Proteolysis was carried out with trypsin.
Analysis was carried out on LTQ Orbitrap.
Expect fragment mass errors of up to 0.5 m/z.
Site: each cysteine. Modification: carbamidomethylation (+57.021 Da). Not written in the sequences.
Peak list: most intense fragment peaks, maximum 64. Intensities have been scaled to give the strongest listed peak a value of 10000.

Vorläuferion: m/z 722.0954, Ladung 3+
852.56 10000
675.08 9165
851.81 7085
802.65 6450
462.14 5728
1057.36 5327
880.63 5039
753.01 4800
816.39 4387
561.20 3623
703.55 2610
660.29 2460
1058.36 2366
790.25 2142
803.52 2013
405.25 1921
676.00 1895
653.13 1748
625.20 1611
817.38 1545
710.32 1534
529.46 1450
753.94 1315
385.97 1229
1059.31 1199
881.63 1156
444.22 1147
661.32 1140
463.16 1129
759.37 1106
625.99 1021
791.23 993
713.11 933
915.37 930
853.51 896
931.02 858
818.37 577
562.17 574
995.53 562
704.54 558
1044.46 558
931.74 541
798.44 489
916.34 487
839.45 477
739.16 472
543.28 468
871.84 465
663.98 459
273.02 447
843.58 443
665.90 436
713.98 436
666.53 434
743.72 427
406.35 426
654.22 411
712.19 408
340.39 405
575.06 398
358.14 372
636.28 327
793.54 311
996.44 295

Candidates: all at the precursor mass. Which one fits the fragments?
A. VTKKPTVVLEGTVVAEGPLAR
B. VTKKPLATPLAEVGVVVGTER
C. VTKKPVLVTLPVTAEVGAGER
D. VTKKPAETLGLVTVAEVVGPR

Choice B, VTKKPLATPLAEVGVVVGTER. Ion matches (b and y): 4 for A, 19 for B, 4 for C and 2 for D.

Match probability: 99%
Peaks accounted for: 405.25 (y3); 406.35 (y3 M+1); 444.22 (y4-H2O or b13-H2O+++); 462.14 (y4); 463.16 (y4 M+1); 543.28 (y5-H2O); 561.20 (y5); 562.17 (y5 M+1); 625.20 (b12++); 660.29 (y6); 661.32 (y6 M+1); 665.90 (b13-H2O++); 675.08 (b13++); 703.55 (b14++); 753.01 (b15++); 759.37 (y7); 793.54 (b16-H2O++); 798.44 (y8-H2O); 802.65 (b16++); 816.39 (y8); 817.38 (y8 M+1); 839.45 (b8); 851.81 (b17++); 880.63 (b18++); 915.37 (y9); 916.34 (y9 M+1); 931.02 (b19++); 995.53 (b20++); 1044.46 (y10)